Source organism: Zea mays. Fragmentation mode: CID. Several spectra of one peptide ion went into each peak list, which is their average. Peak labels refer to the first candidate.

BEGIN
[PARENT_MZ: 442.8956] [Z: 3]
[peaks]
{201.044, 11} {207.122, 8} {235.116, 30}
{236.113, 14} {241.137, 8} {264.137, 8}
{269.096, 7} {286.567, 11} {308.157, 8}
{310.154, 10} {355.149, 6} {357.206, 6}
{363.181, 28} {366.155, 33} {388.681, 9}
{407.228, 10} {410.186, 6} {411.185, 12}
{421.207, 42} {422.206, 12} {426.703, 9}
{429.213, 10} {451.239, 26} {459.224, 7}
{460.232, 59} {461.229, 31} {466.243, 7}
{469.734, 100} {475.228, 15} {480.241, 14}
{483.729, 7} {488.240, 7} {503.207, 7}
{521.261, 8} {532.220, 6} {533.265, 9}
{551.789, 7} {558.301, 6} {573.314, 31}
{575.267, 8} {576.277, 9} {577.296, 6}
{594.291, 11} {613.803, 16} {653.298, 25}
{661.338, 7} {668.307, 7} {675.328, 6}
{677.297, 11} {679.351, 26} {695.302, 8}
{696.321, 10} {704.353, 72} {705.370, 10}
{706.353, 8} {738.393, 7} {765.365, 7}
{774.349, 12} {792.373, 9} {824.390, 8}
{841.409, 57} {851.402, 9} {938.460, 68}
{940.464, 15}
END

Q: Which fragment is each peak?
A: 207.122 = PH-CO internal; 235.116 = PH internal; 363.181 = y3; 366.155 = PHM internal; 421.207 = y7(2+); 429.213 = MLPS internal; 460.232 = y4; 461.229 = y4+i; 469.734 = y8(2+); 573.314 = y5; 704.353 = y6; 824.390 = y7-NH3; 841.409 = y7; 938.460 = y8

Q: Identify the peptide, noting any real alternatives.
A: TSSLPHMLPSEK, confident, 99%

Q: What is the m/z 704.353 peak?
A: Ion: y6. m/z: 704.353. Corresponds to the last 6 residues (MLPSEK), charge 1+.